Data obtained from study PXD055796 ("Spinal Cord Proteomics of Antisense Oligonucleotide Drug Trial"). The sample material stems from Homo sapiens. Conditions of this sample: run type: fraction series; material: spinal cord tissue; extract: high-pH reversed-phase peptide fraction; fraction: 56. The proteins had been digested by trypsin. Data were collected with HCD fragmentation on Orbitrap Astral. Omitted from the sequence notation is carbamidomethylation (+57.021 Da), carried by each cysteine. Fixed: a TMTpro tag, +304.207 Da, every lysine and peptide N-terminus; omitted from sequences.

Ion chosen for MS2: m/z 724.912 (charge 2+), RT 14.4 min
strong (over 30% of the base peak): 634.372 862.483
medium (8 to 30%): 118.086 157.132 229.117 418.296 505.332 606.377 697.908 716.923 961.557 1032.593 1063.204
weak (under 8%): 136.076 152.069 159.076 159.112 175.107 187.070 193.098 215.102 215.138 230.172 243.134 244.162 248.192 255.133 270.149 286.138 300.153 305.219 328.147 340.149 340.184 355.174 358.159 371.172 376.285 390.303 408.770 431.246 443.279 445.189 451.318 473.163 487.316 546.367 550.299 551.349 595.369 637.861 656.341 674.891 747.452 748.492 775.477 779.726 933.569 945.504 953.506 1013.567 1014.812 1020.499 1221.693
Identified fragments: 118.086 [y1 +V]; 175.107 [y2 +G]; 418.296 [b1 +L]; 505.332 [b2 +S]; 634.372 [b3 +E]; 747.452 [b4 +I]; 862.483 [b5 +D]; 961.557 [b6 +V]; 1032.593 [b7 +A]; 286.138 [y3-H2O]; 487.316 [b2-H2O]; 390.303 [a1]; 606.377 [a3]; 159.076 [internal EG-CO]; 187.070 [internal EG]; 215.102 [internal DV]; 215.138 [internal EI-CO]; 229.117 [internal ID]; 243.134 [internal EI]; 300.153 [internal LEG]; 340.149 [internal EID-H2O]; 358.159 [internal EID]; 445.189 [internal SEID]
Proposed peptide: LSEIDVALEGV
Match confidence: secure
PTMs: only the fixed ones
Molecular formula: C58[13C]7H110N12[15N]2O22
Cleavages seen: 9 of 10
Source protein: EF-hand domain-containing protein D1 (EFHD1, Q9BUP0)
Position in protein: 175-185
Species: Homo sapiens
Neutral mass: 1447.809 Da
Order not shown by the fragments: L8-E9